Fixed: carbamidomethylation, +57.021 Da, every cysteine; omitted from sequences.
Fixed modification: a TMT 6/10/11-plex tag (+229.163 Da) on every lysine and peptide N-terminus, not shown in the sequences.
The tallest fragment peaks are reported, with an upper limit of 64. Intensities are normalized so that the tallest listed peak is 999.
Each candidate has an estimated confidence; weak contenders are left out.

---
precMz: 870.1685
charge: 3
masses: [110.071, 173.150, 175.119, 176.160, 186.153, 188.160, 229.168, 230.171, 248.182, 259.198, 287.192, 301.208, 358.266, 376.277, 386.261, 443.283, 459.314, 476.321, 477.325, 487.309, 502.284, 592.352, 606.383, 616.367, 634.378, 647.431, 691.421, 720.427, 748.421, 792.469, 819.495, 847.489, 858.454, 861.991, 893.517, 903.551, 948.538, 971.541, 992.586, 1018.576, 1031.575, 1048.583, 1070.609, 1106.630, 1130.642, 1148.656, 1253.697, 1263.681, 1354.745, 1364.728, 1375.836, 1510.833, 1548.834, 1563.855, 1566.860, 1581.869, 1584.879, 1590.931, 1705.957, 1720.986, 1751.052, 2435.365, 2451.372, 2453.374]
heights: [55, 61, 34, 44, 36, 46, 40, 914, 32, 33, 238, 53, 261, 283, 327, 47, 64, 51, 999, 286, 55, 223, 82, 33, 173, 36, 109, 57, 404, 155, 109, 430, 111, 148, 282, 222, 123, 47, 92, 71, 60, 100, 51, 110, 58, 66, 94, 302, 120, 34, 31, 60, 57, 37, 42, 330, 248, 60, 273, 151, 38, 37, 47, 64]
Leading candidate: ASNLQDLVYKN[Deamidated]GQAGITK [0.99]
Theoretical neutral mass: 2607.4841 Da; Mass error: -0.1 ppm; Share of listed intensity explained: 42%; Protein: Structural maintenance of chromosomes protein 2 (SMC2, O95347); Protein positions: 59-76; Species: Homo sapiens; Stretches of unproven order: S2-N3, L4-D6, G12-A14, G15-I16
Interpreted peaks:
- 376.277: y(1) +K
- 477.325: y(2) +T
- 647.431: y(4) +GI
- 903.551: y(7) +GQA
- 1018.576: y(8) +N[Deamidated]
- 1375.836: y(9) +K
- 819.495: y(11)++ +VY
- 1751.052: y(12) +L
- 301.208: b(1) +A
- 502.284: b(3) +SN
- 858.454: b(6) +LQD
- 971.541: b(7) +L
- 1070.609: b(8) +V
- 1590.931: b(10) +YK
- 1705.957: b(11) +N[Deamidated]
- 358.266: y(1)-H2O
- 459.314: y(2)-H2O
- 287.192: y(3)-NH3++
- 230.171: cleaved tag

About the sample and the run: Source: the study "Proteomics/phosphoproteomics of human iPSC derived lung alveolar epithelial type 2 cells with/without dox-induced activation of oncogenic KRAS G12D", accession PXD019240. The biological material was derived from Homo sapiens. Experimental condition: strain: iPSC line with NKX2-1 GFP and SFTPC tdTomato reporters; material: iPSC-derived alveolar epithelial type 2 cells; genotype: doxycycline-inducible KRAS G12D in AAVS1; extract: whole proteome; tmt mix: doxycycline vs vehicle. The protease used was trypsin. MS/MS acquired on Q Exactive HF-X. Peaks come from MaxQuant's processed lists, in which most multiply charged fragments are given as 1+.